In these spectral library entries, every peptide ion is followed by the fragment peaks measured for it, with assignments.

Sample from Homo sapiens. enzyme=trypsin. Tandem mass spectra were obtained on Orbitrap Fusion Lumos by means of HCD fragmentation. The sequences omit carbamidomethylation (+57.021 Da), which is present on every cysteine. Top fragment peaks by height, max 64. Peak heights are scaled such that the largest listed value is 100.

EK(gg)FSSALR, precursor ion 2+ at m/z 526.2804
102.054: 6 [a1] / 115.570: 4 / 120.080: 5 [immonium F] / 122.119: 4 / 129.102: 7
136.654: 4 / 141.102: 8 / 175.119: 11 [y1] / 175.551: 6 / 178.216: 100
201.125: 7 / 205.604: 5 / 207.113: 15 / 217.011: 6 / 223.192: 5
265.328: 6 / 271.142: 8 / 297.156: 17 / 299.309: 6 / 354.178: 13 [b2-H2O]
416.880: 6 / 420.430: 6 / 446.271: 11 [y4] / 460.255: 18 / 488.765: 26
517.276: 23 [parent-H2O++] / 533.305: 43 [y5] / 552.333: 6 / 572.820: 8 / 662.373: 8 [y6-H2O]
680.372: 92 [y6] / 818.418: 16
Certainty: firm

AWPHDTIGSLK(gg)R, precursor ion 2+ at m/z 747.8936
128.221: 6 / 164.464: 9 / 175.118: 10 [y1] / 176.398: 8 / 178.218: 85
235.118: 21 [internal PH] / 240.607: 8 / 258.122: 11 [b2] / 263.593: 8 / 277.222: 10
350.145: 13 [internal PHD] / 537.916: 9 / 570.812: 34 [y9++] / 575.802: 14 / 610.332: 17 [y10-H2O++]
619.338: 100 [y10++] / 631.017: 10 / 674.397: 34 [y5] / 888.529: 28 [y7] / 1003.553: 44 [y8]
1140.619: 20 [y9] / 1237.664: 25 [y10] / 1238.649: 10
Certainty: firm

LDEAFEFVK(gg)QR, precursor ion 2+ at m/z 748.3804
136.075: 8 / 136.203: 7 / 138.923: 8 / 178.211: 100 / 178.230: 24
223.451: 8 / 229.117: 19 [b2] / 289.978: 8 / 316.114: 13 [internal DEA] / 340.145: 8
358.161: 17 [b3] / 521.002: 8 / 545.315: 15 [y3] / 738.367: 9 / 791.451: 49 [y5]
920.496: 56 [y6] / 1067.561: 46 [y7] / 1068.579: 18 / 1096.589: 10 / 1138.615: 26
1139.603: 10
Certainty: firm

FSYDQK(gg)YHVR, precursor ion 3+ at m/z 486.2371
126.798: 12 / 129.102: 41 / 136.075: 52 [immonium Y] / 147.112: 27 / 157.133: 25
175.119: 49 [y1] / 178.206: 74 / 178.226: 100 / 183.259: 16 / 207.113: 42 [a2]
223.107: 32 / 228.133: 21 / 235.109: 28 [b2] / 250.329: 17 / 261.154: 34
274.187: 25 [y2] / 296.530: 16 / 340.887: 19 / 411.247: 26 [y3] / 464.243: 31 [y6-NH3++]
468.256: 22 / 530.271: 23 [y7++] / 530.768: 33 / 574.307: 41 [y4] / 580.326: 22
599.354: 34 / 636.872: 51 / 655.321: 25 [y9++] / 667.400: 23 / 672.395: 29
672.884: 33 / 795.450: 25 / 826.474: 30 / 1059.553: 27 [y7] / 1166.932: 20
Certainty: firm

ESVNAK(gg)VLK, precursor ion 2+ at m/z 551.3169
106.892: 10 / 110.071: 31 / 121.541: 10 / 129.101: 31 [y1-H2O] / 130.086: 31 [y1-NH3]
135.280: 12 / 147.112: 37 [y1] / 161.364: 11 / 165.113: 34 / 175.106: 15
178.223: 100 / 196.862: 13 / 199.071: 37 [b2-H2O] / 312.629: 18 / 359.266: 27 [y3]
377.203: 52 / 490.076: 18 / 542.299: 17 / 542.817: 21 / 601.402: 26 [y4]
656.348: 26 / 672.437: 24 [y5] / 786.486: 55 [y6] / 788.427: 20 / 859.462: 23
Certainty: firm